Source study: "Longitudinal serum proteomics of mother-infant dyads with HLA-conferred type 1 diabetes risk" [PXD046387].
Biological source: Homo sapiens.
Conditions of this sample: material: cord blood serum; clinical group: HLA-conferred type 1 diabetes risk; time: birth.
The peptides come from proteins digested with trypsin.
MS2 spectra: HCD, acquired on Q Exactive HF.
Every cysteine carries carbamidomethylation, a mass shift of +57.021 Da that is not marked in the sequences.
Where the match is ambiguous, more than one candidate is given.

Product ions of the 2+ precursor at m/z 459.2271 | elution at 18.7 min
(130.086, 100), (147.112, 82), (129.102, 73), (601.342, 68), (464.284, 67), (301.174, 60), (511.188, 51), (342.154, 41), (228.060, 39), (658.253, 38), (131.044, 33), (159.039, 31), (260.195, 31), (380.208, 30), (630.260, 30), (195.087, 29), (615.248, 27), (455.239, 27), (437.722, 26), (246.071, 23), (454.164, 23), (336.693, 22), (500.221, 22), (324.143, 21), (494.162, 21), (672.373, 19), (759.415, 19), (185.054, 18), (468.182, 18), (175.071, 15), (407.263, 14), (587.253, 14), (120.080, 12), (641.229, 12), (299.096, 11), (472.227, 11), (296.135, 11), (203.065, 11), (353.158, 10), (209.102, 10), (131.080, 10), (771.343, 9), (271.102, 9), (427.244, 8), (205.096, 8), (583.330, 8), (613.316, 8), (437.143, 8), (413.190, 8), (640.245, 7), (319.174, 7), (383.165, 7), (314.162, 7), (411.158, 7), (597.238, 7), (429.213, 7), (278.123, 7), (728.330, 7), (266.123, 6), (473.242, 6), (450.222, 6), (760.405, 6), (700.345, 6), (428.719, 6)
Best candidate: [Carbamyl]-DSAHGFLK
Confidence in the match: probable, 90%
Modifications: carbamylation on the N-terminus
Error: -0.7 ppm
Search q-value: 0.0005
Protein: Serotransferrin (TF, P02787)
Protein positions: 316-323
Protein's organism: Homo sapiens
Ion assignments:
(130.086, 100) [y1-NH3+], (147.112, 82) [y1+], (129.102, 73) [y1-H2O+], (601.342, 68) [y5+], (464.284, 67) [y4+], (301.174, 60) [y5++], (511.188, 51) [b5+], (342.154, 41) [int. HGF], (228.060, 39) [b2-H2O+], (658.253, 38) [b6+], (131.044, 33) [a1+], (159.039, 31) [b1+], (260.195, 31) [y2+], (380.208, 30) [y7++], (630.260, 30) [a6+], (195.087, 29) [int. HG], (615.248, 27) [unassigned], (455.239, 27) [int. HGFL], (437.722, 26) [unassigned], (246.071, 23) [b2+], (454.164, 23) [b4+], (336.693, 22) [y6++], (500.221, 22) [unassigned], (324.143, 21) [unassigned], (494.162, 21) [unassigned], (672.373, 19) [y6+], (759.415, 19) [y7+], (185.054, 18) [unassigned], (468.182, 18) [unassigned], (175.071, 15) [unassigned], (407.263, 14) [y3+], (587.253, 14) [unassigned], (120.080, 12) [imm F], (641.229, 12) [unassigned], (299.096, 11) [b3-H2O+], (472.227, 11) [unassigned], (296.135, 11) [int. SAH], (203.065, 11) [unassigned], (353.158, 10) [int. SAHG], (209.102, 10) [int. AH], (131.080, 10) [unassigned], (771.343, 9) [b7+], (271.102, 9) [unassigned], (427.244, 8) [unassigned], (205.096, 8) [int. GF], (583.330, 8) [unassigned], (613.316, 8) [unassigned], (437.143, 8) [unassigned], (413.190, 8) [int. AHGF], (640.245, 7) [b6-H2O+], (319.174, 7) [unassigned], (383.165, 7) [unassigned], (314.162, 7) [unassigned], (411.158, 7) [unassigned], (597.238, 7) [unassigned], (429.213, 7) [unassigned], (278.123, 7) [int. SAH-H2O], (728.330, 7) [unassigned], (266.123, 6) [int. AHG], (473.242, 6) [unassigned], (450.222, 6) [parent-H2O++], (760.405, 6) [unassigned], (700.345, 6) [unassigned], (428.719, 6) [unassigned]